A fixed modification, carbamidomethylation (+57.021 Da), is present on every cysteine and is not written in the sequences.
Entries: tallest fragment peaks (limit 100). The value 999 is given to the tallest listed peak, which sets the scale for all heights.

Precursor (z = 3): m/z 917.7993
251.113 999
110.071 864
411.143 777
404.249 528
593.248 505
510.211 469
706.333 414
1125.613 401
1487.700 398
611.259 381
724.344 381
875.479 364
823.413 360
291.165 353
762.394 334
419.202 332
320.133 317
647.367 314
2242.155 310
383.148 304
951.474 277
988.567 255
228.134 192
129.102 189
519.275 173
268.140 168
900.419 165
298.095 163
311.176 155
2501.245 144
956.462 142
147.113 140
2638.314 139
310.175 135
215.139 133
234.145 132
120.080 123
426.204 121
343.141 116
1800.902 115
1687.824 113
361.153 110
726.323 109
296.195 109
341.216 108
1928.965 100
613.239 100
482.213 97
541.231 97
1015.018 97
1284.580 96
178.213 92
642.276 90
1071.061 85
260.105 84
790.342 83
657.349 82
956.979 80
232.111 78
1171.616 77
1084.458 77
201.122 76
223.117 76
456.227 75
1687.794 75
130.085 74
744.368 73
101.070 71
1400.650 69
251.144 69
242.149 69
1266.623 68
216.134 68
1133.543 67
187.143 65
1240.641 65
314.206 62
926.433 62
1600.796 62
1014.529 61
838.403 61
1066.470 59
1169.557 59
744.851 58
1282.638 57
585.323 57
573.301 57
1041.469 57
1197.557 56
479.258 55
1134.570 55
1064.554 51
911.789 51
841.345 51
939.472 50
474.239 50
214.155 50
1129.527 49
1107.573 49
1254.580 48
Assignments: y(1) 147.113, y(2) 234.145, y(3) 291.165, y(4) 404.249, y(5) 519.275, y(6) 647.367, y(7) 762.394, y(8) 875.479, y(9) 988.567, y(10) 1125.613, y(11) 1240.641, y(13) 1487.700, y(13)++ 744.368, y(14) 1600.796, y(15) 1687.824, y(16) 1800.902, y(17) 1928.965, y(18)++ 1014.529, y(19)++ 1071.061, y(20) 2242.155, y(22) 2501.245, y(23) 2638.314, b(2) 251.113, b(3) 411.143, b(4) 510.211, b(5) 611.259, b(6) 724.344, b(7) 823.413, b(8) 951.474, b(9) 1064.554, y(1)-H2O 129.102, y(1)-NH3 130.085, y(2)-H2O 216.134, y(17)-NH3++ 956.462, b(5)-H2O 593.248, b(6)-H2O 706.333, b(10)-NH3 1134.570, a(2) 223.117, a(3) 383.148, a(4) 482.213, precursor-H2O+++ 911.789, TL-CO internal 187.143, VT internal 201.122, QL-CO internal 214.155, TL internal 215.139, VQ internal 228.134, CV-CO internal 232.111, QL internal 242.149, CV internal 260.105, VTL-H2O internal 296.195, HC internal 298.095, VTL internal 314.206, LVQ internal 341.216, CVT-H2O internal 343.141, CVT internal 361.153, CVTL internal 474.239, DHLI internal 479.258, imm. Q 101.070, imm. H 110.071
Top hit: (ac)-AHCVTLVQLSISCDHLIDKDIGSK, probability 0.99
Mods: acetylation on the N-terminus; Matched intensity: 77%; Precursor neutral mass: 2750.376 Da; Order taken from the database: S12-C13

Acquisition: Digestion of the proteins employed trypsin. Note that the instrument was Orbitrap Fusion Lumos.